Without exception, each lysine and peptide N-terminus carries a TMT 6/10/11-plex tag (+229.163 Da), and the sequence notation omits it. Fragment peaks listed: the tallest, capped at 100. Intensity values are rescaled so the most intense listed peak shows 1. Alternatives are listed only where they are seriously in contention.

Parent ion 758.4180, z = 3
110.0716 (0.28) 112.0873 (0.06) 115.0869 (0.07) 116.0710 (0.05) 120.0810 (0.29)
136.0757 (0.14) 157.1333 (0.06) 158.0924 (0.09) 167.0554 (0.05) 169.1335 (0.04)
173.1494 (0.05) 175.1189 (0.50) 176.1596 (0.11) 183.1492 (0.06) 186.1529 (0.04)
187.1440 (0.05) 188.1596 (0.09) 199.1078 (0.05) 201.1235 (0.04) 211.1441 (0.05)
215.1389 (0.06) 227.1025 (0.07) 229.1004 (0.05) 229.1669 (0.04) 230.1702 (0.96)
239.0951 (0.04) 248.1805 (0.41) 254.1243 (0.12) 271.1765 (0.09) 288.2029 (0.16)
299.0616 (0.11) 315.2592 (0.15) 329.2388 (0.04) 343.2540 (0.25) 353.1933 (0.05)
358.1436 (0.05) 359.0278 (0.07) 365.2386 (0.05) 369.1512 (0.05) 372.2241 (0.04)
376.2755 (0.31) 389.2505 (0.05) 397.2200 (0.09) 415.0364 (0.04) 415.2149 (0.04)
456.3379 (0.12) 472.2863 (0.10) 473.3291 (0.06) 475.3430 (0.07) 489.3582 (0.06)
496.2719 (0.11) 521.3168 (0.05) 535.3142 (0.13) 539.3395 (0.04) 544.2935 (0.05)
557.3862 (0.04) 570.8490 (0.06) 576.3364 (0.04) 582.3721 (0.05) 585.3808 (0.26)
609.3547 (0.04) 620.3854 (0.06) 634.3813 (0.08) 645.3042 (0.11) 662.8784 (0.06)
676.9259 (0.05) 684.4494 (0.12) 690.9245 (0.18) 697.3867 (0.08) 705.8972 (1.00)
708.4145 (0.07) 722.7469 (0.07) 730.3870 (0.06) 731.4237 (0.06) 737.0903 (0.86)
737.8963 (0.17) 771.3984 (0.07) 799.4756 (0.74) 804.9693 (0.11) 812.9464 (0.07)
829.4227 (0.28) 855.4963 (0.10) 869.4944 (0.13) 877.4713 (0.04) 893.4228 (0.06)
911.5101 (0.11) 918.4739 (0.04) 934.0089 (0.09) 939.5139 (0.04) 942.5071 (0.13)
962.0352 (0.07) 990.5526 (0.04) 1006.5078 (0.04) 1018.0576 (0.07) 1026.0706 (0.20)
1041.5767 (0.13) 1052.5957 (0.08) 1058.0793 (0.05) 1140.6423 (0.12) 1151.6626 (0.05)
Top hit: LLEVDNRVVLPMEM[+15.9949]TIR 70%; LLEVDNRVVLPM[+15.9949]EMTIR 25%
Observed mass: 2272.232 Da
Peak annotations (best match): immonium R-NH3 = 112.0873 | y1-NH3 = 158.0924 | y1 = 175.1189 | whole tag = 230.1702 | y2-NH3 = 271.1765 | y2 = 288.2029 | a1 = 315.2592 | b1 = 343.2540 | internal PME = 358.1436 | y3-NH3 = 372.2241 | y3 = 389.2505 | b2 = 456.3379 | y4-CH4SO = 472.2863 | b7^2 = 535.3142 | a3 = 557.3862 | b8-NH3^2 = 576.3364 | b3 = 585.3808 | b9^2 = 634.3813 | b4 = 684.4494 | b10^2 = 690.9245 | y12-CH4SO^2 = 705.8972 | p-CH4SO^3 = 737.0903 | y12^2 = 737.8963 | b5 = 799.4756 | b12^2 = 804.9693 | y7-CH4SO = 829.4227 | b13^2 = 869.4944 | y7 = 893.4228 | b14-H2O^2 = 934.0089 | y8-CH4SO = 942.5071 | y8 = 1006.5078 | y9-CH4SO = 1041.5767 | b7-NH3 = 1052.5957 | y10-CH4SO = 1140.6423 | b8-NH3 = 1151.6626

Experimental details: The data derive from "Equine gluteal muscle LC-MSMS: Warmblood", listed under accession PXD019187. Derived from Equus caballus. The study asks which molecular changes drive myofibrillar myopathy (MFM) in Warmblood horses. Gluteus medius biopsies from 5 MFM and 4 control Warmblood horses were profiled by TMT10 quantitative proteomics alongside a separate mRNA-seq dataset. Recorded for this sample: strain: Warmblood; material: gluteus medius muscle; mixed groups: myofibrillar myopathy and control horses in one TMT10 set; extract: RIPA buffer protein extract, tryptic peptides. The peptides result from digestion with trypsin. Spectra from Q Exactive HF.